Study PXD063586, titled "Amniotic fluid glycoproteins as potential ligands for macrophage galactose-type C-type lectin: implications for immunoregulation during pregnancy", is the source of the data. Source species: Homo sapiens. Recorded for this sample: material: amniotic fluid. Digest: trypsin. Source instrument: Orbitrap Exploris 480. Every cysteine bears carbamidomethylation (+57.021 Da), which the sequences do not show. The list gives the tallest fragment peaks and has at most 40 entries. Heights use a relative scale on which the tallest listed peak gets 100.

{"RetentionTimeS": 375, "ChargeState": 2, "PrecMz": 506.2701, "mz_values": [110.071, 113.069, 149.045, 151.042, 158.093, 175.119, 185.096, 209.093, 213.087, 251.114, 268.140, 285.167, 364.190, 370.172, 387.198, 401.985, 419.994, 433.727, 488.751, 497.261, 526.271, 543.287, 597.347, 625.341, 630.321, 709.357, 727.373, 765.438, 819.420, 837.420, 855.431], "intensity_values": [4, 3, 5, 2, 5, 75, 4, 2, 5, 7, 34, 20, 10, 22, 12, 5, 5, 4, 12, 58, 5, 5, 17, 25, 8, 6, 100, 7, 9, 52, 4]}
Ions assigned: 175.119 = y1, 387.198 = y3, 543.287 = y5, 630.321 = y6, 727.373 = y7, 364.190 = y7^2, 285.167 = b2, 526.271 = b5, 625.341 = b6, 837.420 = b8, 158.093 = y1-17, 370.172 = y3-17, 709.357 = y7-18, 433.727 = y8-17^2, 268.140 = b2-17, 597.347 = a6, 497.261 = prec-18^2, 213.087 = internal-PD
Candidates:
#1 QRPSGVPDR [secure, 99%]
Formula: C41H70N16O14; Precursor mass error: -0.1 ppm; Explained intensity: 87%; Bonds covered: 6 of 8; Measured neutral mass: 1010.526 Da